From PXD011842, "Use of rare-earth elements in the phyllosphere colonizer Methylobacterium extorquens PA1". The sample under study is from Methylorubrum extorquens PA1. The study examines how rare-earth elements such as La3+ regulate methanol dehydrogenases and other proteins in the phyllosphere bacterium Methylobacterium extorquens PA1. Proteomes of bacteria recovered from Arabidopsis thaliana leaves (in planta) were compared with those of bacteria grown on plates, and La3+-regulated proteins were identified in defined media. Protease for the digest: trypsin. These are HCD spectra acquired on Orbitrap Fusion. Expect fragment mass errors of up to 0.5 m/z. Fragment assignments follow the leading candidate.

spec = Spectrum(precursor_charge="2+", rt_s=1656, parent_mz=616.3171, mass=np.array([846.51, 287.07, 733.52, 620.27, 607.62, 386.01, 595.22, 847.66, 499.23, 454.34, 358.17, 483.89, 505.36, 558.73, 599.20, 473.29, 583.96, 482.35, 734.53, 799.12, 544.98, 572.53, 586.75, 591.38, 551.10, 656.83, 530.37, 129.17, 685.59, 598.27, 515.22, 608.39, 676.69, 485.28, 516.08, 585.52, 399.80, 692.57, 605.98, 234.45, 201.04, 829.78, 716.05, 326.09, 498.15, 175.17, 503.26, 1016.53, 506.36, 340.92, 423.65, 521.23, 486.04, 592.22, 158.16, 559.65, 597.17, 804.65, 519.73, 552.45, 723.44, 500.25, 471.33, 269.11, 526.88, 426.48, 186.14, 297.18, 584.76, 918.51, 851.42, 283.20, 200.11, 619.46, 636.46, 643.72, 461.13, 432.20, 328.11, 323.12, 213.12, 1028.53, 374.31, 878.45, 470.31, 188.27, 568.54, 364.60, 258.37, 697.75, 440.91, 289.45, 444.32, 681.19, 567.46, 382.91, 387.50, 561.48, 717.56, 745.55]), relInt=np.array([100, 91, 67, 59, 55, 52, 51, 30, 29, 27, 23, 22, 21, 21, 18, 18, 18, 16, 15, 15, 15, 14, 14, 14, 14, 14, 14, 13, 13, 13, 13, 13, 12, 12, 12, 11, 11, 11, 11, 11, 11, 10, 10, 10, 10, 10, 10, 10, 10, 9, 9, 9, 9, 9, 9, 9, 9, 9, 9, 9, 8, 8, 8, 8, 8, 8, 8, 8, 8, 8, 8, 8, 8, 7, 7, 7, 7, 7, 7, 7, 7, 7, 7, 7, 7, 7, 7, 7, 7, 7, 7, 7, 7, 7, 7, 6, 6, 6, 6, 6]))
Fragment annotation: 175.17 = y1+, 269.11 = b3-H2O+, 287.07 = b3+, 386.01 = b4+, 473.29 = y8++, 499.23 = b5+, 500.25 = b5+ isotope, 505.36 = y4+, 506.36 = y4+ isotope, 530.37 = y9++, 595.22 = b6-NH3+, 607.62 = p-H2O++, 620.27 = y5+, 733.52 = y6+, 734.53 = y6+ isotope, 846.51 = y7+, 847.66 = y7+ isotope
Call: DGNVLIDSKDR
Posterior probability: 0.99
Not ruled out: -
Mods: none; Monoisotopic mass: 1230.6204 Da; Error: -0.6 ppm; Order taken from the database: D1-G2, S8-D10